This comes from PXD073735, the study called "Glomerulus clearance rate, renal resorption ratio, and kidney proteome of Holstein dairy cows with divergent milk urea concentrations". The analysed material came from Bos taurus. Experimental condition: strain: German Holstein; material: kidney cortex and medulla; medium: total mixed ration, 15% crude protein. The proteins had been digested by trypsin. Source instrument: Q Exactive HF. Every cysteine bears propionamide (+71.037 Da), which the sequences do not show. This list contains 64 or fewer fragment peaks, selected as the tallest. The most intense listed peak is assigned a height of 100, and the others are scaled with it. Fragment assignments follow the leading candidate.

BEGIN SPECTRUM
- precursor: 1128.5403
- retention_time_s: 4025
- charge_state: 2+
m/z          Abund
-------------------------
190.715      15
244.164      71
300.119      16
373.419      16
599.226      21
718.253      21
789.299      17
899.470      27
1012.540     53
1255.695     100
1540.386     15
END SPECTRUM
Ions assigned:
244.16,y_2
1255.70,y_11
599.23,b_6
300.12,int(PSD)
Putative peptide: (-17.03)-QTPSDSSEDAPPTTQNFIIPK [weak]
Precursor neutral mass: 2255.066 Da